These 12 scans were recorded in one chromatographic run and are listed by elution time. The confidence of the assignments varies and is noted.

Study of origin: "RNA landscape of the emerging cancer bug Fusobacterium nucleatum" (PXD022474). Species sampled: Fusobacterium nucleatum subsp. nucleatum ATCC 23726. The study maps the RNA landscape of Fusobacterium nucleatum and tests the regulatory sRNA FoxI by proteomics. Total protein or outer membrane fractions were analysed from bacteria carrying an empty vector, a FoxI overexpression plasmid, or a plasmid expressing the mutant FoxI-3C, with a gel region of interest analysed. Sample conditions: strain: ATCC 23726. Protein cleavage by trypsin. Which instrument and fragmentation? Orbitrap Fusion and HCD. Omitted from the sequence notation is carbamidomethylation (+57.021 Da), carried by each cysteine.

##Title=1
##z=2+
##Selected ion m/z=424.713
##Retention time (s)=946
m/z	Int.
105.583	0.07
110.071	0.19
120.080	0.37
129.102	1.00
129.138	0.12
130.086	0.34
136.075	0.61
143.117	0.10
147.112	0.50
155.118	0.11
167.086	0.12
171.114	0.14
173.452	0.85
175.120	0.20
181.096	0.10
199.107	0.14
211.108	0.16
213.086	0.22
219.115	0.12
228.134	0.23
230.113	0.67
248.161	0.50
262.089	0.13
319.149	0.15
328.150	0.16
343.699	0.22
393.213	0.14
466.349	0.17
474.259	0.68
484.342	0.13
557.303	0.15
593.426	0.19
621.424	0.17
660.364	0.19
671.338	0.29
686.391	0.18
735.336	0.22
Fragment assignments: 147.11 y1 | 248.16 y2 | 474.26 y4 | 735.34 y6 | 228.13 b2 | 129.10 y1-H2O | 130.09 y1-NH3 | 671.34 y6-CH4SO | 211.11 b2-NH3 | 328.15 internal PET
First choice: INM[Oxidation]PETK
How sure: probable
Matched intensity: 41%
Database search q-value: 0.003
Source protein: HipA domain protein (HMPREF0397_1250, D5RDG5)

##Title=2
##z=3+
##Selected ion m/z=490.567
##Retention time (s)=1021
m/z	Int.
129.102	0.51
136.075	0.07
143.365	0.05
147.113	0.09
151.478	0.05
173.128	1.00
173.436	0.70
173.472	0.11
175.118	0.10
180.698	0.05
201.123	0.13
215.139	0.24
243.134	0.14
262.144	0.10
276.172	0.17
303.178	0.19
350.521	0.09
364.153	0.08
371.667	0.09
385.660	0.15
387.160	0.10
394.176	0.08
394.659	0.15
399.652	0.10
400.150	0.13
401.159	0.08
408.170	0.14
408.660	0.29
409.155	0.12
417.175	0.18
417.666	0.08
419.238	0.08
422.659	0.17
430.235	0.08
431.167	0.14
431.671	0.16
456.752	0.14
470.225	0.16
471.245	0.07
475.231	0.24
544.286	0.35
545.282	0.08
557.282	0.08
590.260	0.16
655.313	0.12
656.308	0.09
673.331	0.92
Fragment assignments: no assignments
First choice: none found

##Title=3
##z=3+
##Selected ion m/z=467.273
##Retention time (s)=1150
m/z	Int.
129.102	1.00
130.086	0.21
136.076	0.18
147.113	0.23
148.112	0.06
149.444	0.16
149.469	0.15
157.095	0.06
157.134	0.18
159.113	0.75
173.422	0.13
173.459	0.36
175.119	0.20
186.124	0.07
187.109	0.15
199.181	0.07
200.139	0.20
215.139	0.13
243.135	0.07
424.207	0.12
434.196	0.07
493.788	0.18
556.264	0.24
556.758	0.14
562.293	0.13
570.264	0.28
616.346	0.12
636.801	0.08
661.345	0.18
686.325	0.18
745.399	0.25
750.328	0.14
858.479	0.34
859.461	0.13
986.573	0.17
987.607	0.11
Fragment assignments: 175.12 y1 | 616.35 y5 | 745.40 y6 | 858.48 y7 | 986.57 y8 | 493.79 y8^2 | 187.11 b2 | 159.11 a2
First choice: SVNIKIENAQKR
How sure: probable
Matched intensity: 30%
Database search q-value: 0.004
Source protein: Fe(3+) ions import ATP-binding protein FbpC (fbpC, Q8RGC8)

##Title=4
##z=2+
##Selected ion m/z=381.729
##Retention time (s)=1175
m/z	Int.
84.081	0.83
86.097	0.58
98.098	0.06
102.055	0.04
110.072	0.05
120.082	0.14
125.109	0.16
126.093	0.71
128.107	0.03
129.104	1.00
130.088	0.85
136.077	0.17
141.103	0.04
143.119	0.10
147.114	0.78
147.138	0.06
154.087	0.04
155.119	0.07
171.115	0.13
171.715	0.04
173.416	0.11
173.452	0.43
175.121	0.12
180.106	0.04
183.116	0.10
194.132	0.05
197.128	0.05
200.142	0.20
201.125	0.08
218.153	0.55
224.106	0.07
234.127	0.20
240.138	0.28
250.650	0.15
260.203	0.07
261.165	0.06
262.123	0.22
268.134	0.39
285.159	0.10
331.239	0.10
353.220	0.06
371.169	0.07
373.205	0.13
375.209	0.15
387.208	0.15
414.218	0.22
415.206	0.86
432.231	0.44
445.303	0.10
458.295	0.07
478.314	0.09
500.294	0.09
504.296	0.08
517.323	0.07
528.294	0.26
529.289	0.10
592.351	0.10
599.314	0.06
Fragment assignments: 147.11 y1 | 218.15 y2 | 331.24 y3 | 592.35 y5 | 171.12 b2 | 432.23 b4 | 129.10 y1-H2O | 130.09 y1-NH3 | 200.14 y2-H2O | 201.13 y2-NH3 | 414.22 b4-H2O | 415.21 b4-NH3 | 528.29 b5-NH3 | 143.12 a2 | 234.13 internal FN-CO | 262.12 internal FN | 375.21 internal FNL | 84.08 K-NH3 immonium | 86.10 L/I immonium | 120.08 F immonium
First choice: AVFNLAK
How sure: unlikely

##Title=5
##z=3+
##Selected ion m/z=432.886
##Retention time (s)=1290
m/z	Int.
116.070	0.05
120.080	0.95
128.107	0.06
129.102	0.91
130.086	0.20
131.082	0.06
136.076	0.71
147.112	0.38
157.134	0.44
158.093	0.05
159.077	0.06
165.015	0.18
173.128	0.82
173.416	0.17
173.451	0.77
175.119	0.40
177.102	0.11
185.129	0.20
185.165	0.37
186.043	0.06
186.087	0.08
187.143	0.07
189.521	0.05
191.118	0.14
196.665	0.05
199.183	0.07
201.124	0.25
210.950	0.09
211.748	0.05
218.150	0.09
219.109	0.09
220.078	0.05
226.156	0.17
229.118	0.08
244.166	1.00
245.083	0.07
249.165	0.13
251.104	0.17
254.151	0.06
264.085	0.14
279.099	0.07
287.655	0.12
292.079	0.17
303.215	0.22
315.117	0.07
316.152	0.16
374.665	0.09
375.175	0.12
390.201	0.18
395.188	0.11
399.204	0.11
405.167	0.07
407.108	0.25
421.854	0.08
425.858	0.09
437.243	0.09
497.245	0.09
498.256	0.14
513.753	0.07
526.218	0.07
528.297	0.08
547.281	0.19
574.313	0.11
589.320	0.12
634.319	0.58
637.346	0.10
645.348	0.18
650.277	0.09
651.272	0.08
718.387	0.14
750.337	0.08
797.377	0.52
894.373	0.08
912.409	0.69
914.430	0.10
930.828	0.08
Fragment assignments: 175.12 y1 | 303.22 y2 | 547.28 y4 | 634.32 y5 | 797.38 y6 | 912.41 y7 | 185.13 b2 | 158.09 y1-NH3 | 254.15 b3-H2O | 157.13 a2 | 244.17 a3 | 316.15 internal SLD | 136.08 Y immonium
First choice: LASLDYSDEKR
How sure: confident
Matched intensity: 34%
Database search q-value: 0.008

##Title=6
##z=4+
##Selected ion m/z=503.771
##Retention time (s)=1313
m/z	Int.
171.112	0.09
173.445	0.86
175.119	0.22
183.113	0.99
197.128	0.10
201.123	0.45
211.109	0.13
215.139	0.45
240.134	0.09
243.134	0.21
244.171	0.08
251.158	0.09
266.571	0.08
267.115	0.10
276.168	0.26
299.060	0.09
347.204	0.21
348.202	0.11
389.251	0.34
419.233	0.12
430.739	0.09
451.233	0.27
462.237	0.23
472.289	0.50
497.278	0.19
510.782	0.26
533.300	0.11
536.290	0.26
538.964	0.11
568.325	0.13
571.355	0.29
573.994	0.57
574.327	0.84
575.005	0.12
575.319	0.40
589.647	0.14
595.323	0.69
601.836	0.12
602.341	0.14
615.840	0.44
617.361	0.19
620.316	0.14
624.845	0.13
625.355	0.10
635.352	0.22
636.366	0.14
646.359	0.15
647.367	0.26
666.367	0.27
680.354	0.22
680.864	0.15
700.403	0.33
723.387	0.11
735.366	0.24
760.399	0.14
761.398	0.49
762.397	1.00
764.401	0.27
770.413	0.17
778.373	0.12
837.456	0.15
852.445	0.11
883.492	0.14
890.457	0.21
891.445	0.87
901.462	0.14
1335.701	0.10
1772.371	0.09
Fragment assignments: 175.12 y1 | 276.17 y2 | 389.25 y3 | 536.29 y4 | 635.35 y5 | 764.40 y6 | 901.46 y7 | 451.23 y7^2 | 595.32 y15^3 | 624.85 b11^2 | 472.29 y4-CH4SO | 571.36 y5-CH4SO | 700.40 y6-CH4SO | 837.46 y7-CH4SO | 419.23 y7-CH4SO^2 | 211.11 b2-H2O | 666.37 b6-H2O | 723.39 b7-H2O | 615.84 b11-H2O^2 | 680.35 b12-H2O^2 | 201.12 a2
First choice: EVGIREGEKIHEVM[Oxidation]ITR
How sure: confident
Matched intensity: 33%
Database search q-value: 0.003
Source protein: UDP-N-acetylglucosamine 4,6-dehydratase (pseB, D5RFG3)

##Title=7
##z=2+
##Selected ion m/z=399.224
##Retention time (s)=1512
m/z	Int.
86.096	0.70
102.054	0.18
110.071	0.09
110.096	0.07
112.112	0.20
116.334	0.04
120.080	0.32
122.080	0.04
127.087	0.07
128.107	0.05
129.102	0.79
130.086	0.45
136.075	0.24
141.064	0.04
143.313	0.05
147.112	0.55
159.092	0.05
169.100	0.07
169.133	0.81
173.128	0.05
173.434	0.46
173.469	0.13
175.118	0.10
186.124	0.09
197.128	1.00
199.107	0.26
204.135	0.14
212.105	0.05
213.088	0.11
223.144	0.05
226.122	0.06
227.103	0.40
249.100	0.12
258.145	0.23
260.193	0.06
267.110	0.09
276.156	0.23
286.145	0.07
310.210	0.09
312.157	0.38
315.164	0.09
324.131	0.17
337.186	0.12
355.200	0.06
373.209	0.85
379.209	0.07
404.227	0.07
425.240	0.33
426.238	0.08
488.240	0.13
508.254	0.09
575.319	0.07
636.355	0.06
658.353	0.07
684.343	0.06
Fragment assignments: no assignments
First choice: none found

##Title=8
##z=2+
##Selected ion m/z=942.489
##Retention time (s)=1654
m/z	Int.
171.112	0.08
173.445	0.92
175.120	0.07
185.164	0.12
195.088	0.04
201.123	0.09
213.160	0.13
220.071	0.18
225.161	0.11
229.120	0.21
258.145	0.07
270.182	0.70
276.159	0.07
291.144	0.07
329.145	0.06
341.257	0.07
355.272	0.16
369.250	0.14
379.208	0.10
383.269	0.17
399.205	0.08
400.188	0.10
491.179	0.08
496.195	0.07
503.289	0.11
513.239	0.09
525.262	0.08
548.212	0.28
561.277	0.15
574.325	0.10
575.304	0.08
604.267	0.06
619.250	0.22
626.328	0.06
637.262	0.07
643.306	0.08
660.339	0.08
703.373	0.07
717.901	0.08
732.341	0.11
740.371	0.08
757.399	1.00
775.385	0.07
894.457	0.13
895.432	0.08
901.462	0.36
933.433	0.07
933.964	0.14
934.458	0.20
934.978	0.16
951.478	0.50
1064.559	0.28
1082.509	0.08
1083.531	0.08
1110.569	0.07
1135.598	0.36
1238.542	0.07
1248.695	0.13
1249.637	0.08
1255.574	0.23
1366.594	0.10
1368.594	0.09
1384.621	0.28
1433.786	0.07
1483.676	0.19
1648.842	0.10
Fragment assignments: no assignments
First choice: no reliable match

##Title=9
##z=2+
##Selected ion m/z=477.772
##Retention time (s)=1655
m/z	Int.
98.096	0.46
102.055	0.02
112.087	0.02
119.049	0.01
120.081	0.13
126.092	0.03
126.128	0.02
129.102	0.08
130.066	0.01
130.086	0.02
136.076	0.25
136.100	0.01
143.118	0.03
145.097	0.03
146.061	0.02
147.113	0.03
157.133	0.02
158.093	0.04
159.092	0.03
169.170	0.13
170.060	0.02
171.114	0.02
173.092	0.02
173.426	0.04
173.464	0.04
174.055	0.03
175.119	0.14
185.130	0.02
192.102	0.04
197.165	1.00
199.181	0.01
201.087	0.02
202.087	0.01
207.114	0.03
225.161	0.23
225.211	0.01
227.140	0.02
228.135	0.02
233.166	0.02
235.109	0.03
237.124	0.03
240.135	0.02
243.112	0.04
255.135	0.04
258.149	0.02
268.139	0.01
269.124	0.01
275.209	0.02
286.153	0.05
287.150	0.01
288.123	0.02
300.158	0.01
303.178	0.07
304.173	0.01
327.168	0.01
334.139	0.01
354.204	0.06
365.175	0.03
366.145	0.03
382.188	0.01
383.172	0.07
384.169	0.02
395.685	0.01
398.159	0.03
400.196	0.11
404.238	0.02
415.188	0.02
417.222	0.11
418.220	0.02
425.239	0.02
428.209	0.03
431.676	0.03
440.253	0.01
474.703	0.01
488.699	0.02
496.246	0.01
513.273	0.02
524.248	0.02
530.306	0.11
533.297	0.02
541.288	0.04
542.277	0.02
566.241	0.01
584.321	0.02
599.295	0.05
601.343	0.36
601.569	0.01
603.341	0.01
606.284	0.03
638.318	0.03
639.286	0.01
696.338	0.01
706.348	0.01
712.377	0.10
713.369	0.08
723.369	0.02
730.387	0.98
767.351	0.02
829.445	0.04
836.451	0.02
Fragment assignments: no assignments
First choice: no confident match

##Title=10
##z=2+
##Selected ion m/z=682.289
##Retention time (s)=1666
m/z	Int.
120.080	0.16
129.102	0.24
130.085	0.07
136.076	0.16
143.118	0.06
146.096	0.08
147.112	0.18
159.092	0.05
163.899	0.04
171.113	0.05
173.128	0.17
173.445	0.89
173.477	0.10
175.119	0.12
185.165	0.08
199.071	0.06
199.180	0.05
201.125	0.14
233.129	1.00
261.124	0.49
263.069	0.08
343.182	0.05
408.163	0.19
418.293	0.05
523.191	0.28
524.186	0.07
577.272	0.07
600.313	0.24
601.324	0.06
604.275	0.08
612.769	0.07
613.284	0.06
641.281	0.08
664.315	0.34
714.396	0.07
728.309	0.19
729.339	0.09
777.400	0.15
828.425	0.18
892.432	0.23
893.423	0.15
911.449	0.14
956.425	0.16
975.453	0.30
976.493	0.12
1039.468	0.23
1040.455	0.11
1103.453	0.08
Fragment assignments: no assignments
First choice: none found

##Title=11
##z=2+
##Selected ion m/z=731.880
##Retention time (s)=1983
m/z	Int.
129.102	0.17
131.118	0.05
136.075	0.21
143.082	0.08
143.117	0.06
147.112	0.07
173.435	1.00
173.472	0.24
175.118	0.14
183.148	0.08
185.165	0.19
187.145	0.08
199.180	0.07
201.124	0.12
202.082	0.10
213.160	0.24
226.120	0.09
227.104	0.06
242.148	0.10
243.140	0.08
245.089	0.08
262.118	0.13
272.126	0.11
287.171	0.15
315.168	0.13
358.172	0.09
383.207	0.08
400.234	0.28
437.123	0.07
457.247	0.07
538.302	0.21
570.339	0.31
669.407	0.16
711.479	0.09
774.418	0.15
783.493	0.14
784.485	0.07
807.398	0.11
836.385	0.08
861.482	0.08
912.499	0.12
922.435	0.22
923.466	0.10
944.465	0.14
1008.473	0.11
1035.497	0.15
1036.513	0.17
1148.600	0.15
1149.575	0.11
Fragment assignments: 175.12 y1 | 807.40 y6 | 922.44 y7 | 1035.50 y8 | 1148.60 y9 | 202.08 b3 | 315.17 b4 | 287.17 a4
First choice: SGGILLDNEFLER
How sure: probable
Matched intensity: 16%
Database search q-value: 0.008
Source protein: Protein-arginine rhamnosyltransferase (HMPREF0397_0607, D5RBM2)

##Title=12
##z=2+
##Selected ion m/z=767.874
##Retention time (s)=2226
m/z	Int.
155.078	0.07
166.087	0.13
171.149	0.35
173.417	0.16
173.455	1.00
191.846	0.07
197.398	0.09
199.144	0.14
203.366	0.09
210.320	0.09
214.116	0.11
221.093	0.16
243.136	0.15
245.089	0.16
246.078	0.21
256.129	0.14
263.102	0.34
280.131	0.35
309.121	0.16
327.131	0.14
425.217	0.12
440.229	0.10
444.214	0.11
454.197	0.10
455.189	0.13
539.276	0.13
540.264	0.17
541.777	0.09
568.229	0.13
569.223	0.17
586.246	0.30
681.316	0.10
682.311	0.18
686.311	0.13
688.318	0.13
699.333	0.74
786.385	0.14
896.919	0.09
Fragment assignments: no assignments
First choice: no reliable match